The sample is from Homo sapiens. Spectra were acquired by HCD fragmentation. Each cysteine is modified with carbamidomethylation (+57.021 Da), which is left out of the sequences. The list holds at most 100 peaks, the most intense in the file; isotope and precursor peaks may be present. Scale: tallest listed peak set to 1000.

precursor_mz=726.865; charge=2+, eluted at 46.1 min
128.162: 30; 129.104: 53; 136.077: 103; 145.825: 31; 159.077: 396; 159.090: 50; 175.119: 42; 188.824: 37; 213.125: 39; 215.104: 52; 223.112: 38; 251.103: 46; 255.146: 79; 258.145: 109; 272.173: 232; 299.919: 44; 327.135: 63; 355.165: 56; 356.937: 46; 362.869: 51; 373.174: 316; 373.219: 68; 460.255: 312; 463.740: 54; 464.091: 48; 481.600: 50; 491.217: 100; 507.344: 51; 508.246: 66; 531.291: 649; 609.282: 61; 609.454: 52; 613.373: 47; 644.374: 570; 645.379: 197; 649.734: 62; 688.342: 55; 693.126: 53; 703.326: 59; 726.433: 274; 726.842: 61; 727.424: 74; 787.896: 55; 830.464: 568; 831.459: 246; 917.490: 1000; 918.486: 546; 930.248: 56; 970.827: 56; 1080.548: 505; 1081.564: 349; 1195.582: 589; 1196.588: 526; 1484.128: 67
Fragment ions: 917.490 y(8), 531.291 y(5), 1195.582 y(10), 644.374 y(6), 830.464 y(7), 918.486 y(8) iso1, 1196.588 y(10) iso1, 1080.548 y(9), 159.077 b(2), 373.174 b(4), 460.255 y(4), 272.173 y(2), 645.379 y(6) iso1, 258.145 b(3), 136.077 immonium Y, 255.146 y(2)-NH3, 373.219 y(3), 355.165 b(4)-H2O, 215.104 int VD, 159.090 immonium W, 251.103 int YS, 175.119 y(1)
Call: TGVDYSWLASTPR (very strong, 99%)
PTMs: none | Molecular formula: C65H97N17O21 | Matched intensity: 74% | Bonds covered: 11 of 12 | Species: Homo sapiens | Residues whose order the peaks leave open: T1-G2